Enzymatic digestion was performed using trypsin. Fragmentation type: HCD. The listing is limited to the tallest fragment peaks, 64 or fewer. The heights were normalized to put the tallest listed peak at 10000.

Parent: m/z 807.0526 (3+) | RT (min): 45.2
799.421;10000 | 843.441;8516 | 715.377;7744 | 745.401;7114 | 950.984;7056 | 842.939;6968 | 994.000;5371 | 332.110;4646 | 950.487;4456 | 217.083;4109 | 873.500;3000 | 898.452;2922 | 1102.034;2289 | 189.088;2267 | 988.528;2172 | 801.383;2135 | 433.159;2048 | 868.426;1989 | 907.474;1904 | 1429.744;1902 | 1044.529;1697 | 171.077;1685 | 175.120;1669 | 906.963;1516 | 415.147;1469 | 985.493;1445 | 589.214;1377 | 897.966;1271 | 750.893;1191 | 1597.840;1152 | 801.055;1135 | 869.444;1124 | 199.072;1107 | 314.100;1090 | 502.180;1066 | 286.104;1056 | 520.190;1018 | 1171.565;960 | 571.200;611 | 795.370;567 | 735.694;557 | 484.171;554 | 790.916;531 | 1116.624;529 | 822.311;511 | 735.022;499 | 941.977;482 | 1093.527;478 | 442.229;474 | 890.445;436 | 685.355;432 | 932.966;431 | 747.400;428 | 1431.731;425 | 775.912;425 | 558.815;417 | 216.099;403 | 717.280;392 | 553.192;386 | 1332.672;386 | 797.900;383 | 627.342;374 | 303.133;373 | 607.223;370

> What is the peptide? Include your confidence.
TDDTSSQSPAPSEKDKPSSWLR
Estimated confidence: very strong

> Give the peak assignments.
y1	175.12
a2	189.09
b2-H2O	199.07
internal SQ	216.10
b2	217.08
internal SSQ	303.13
b3-H2O	314.10
b3	332.11
b4-H2O	415.15
b4	433.16
internal PSEK	442.23
b5-H2O	502.18
b5	520.19
y9 2+	558.82
b6-H2O	589.21
b6	607.22
internal PSEKDK	685.36
y12 2+	715.38
b7-H2O	717.28
y6	745.40
y13 2+	750.89
y14-NH3 2+	790.92
y14 2+	799.42
p-H2O 3+	801.06
p-NH3 3+	801.38
b8	822.31
y15 2+	842.94
y15 2+ iso1	843.44
y7	873.50
y16-H2O 2+	897.97
y16-NH3 2+	898.45
y16 2+	906.96
y17-NH3 2+	941.98
y17 2+	950.49
y17 2+ iso1	950.98
y18-NH3 2+	985.49
y8	988.53
y18 2+	994.00
y19 2+	1044.53
y20-NH3 2+	1093.53
y20 2+	1102.03
y9	1116.62
y11	1332.67
y12	1429.74
y14	1597.84

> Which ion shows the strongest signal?
What appears at m/z 799.421 is y14 2+, namely the last 14 residues (PAPSEKDKPSSWLR), charge 2+.

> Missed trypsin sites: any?
missed=1; after K14.

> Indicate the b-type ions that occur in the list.
b2, b3, b4, b5, b6 and b8.